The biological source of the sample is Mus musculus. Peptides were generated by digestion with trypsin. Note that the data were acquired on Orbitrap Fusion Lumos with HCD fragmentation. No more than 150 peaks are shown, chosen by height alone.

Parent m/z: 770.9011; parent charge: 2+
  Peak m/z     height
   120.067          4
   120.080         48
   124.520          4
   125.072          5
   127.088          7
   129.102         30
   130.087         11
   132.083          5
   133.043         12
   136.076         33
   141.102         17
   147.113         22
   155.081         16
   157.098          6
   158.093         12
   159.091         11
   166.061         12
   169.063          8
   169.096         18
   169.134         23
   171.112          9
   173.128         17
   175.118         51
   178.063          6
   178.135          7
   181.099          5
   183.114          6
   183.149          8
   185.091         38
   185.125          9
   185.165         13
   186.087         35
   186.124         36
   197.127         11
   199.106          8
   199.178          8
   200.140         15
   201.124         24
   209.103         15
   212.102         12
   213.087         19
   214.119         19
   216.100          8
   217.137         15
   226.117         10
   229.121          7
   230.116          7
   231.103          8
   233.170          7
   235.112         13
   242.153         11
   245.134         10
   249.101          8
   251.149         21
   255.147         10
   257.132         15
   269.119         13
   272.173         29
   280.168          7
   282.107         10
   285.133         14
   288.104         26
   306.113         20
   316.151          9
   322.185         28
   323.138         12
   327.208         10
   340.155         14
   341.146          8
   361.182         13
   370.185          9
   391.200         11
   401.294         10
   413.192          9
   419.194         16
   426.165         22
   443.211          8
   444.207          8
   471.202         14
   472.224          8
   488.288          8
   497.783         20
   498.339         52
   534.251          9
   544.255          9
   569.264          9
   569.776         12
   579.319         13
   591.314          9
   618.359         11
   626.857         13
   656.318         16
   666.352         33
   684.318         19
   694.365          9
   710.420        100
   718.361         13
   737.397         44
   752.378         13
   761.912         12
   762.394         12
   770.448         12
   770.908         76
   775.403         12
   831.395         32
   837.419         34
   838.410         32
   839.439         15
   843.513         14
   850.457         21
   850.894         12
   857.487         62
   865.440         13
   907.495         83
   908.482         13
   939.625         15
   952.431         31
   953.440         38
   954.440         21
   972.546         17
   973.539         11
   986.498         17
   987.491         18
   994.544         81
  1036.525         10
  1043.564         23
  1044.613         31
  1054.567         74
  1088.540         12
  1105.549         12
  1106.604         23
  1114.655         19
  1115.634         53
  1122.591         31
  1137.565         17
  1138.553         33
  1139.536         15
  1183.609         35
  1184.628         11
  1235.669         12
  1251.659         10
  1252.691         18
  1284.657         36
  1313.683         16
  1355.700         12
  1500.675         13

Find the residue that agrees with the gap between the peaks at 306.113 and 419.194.
With a residue mass of 113.084, leucine or isoleucine (L/I) matches the gap of 113.081.

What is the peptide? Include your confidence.
SSMLQHFPDILPR
Reliability: confident, 99%

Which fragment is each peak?
175.118 y1; 272.173 y2; 498.339 y4; 710.420 y6; 857.487 y7; 994.544 y8; 497.783 y8²⁺; 1122.591 y9; 1235.669 y10; 618.359 y10²⁺; 306.113 b3; 419.194 b4; 684.318 b6; 831.395 b7; 158.093 y1-NH3; 255.147 y2-NH3; 288.104 b3-H2O; 1138.553 b10-H2O; 1139.536 b10-NH3; 569.776 b10-H2O²⁺; 391.200 a4; 656.318 a6; 762.394 parent-NH3²⁺; 413.192 internal QHF; 120.080 imm(F)
Probably co-isolated: ANATEFGLASGVFTR, charge 2, m/z 770.89; its peaks: 186.087 b2; 737.397 y7; 907.495 y9; 1054.567 y10; 1183.609 y11; 1284.657 y12; 1355.700 y13